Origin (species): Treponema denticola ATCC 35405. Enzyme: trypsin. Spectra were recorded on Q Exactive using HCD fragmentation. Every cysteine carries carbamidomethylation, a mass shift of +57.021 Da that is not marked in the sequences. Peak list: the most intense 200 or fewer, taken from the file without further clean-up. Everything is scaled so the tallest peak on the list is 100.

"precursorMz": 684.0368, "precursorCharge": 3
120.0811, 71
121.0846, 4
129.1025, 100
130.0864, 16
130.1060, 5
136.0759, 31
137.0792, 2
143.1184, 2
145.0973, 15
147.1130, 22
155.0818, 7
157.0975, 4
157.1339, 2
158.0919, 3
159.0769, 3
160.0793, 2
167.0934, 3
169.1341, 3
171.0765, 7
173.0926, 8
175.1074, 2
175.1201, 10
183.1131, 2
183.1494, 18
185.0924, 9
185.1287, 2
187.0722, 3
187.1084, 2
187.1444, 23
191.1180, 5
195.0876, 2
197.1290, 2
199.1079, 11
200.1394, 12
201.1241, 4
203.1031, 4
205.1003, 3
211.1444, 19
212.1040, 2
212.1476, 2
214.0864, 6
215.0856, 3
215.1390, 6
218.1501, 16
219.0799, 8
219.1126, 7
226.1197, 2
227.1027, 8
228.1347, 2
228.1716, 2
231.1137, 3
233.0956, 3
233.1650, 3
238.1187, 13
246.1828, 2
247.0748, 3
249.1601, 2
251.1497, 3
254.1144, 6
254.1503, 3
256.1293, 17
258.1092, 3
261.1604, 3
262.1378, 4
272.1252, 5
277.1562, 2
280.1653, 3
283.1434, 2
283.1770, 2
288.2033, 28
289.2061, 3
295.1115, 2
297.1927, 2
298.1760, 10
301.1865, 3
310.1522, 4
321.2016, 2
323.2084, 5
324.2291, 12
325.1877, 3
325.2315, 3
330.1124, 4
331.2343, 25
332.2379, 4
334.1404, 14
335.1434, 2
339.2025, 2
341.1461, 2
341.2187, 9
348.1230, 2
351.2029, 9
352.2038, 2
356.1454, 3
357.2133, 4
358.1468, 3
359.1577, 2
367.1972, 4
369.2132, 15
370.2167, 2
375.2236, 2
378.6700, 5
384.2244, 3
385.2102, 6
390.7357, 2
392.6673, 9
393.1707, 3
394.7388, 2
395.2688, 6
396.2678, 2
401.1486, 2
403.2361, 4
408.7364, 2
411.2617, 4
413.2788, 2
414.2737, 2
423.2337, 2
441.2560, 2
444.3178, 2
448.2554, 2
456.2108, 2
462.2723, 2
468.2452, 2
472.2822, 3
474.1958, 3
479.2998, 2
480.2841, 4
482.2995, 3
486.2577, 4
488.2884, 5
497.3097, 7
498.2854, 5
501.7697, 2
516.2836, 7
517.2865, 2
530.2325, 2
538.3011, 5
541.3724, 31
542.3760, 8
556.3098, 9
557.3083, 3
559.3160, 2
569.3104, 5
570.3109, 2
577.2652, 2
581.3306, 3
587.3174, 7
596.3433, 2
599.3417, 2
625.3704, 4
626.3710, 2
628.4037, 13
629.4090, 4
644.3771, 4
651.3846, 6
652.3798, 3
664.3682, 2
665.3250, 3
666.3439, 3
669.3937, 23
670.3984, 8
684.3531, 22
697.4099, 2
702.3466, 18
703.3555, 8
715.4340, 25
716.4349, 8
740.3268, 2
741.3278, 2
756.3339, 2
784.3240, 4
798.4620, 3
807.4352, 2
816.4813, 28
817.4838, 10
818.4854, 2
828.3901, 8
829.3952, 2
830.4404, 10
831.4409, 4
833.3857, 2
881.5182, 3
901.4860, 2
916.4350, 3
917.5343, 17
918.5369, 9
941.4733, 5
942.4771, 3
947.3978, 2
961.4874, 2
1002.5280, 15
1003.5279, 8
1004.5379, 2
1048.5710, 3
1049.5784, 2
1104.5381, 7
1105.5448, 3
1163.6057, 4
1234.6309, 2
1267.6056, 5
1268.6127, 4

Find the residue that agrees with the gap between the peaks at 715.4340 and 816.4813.
Gap: 101.0473 | Match: threonine (T) | Residue mass: 101.0477

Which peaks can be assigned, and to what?
y_1 = 147.11, y_2 = 218.15, y_3 = 331.23, y_4 = 444.32, y_5 = 541.37, y_6 = 628.40, y_7 = 715.43, y_8 = 816.48, y_9 = 917.53, y_10 = 1048.57, y_11 = 1163.61, b_2 = 173.09, b_3 = 301.19, b_5(2+) = 228.13, b_6 = 556.31, b_7 = 669.39, b_8(2+) = 408.74, b_10 = 1002.53, b_10(2+) = 501.77, y_1-H2O = 129.10, y_1-NH3 = 130.09, y_2-H2O = 200.14, y_2-NH3 = 201.12, b_2-H2O = 155.08, b_3-H2O = 283.18, b_6-H2O = 538.30, b_7-H2O = 651.38, a_2 = 145.10, internal-PGT-H2O = 238.12, internal-SSP-H2O = 254.11, internal-PGT = 256.13, internal-SSP = 272.13, internal-SPI-H2O = 280.17, internal-AKP = 297.19, internal-SPI = 298.18, internal-PIL = 324.23, internal-DMT-H2O = 330.11, internal-FAD = 334.14, internal-DMT = 348.12, internal-PGTI = 369.21, internal-KPGT = 384.22, internal-SSPI = 385.21, internal-PILA = 395.27, internal-SPIL = 411.26, internal-PGTIF = 516.28, internal-PGTIFA = 587.32, imm. F = 120.08, imm. F M+1 = 121.08, y_1-H2O M+1 = 130.11, internal-PIL M+1 = 325.23, y_3 M+1 = 332.24, internal-FAD M+1 = 335.14, internal-PGTI M+1 = 370.22, internal-PGTIF M+1 = 517.29, y_5 M+1 = 542.38, b_6 M+1 = 557.31, y_6 M+1 = 629.41, b_7 M+1 = 670.40, y_7 M+1 = 716.43, y_8 M+1 = 817.48, y_8 M+2 = 818.49, y_9 M+1 = 918.54, b_10 M+1 = 1003.53, b_10 M+2 = 1004.54, y_10 M+1 = 1049.58

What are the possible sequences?
TAKPGTIFADMTTSSPILAK - 0.99

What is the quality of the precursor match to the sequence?
Compared with the calculated m/z (684.0345), the error amounts to +3.4 ppm.

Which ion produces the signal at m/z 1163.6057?
m/z 1163.6057 is labelled y_11, which refers to the last 11 residues (DMTTSSPILAK), charge 1+.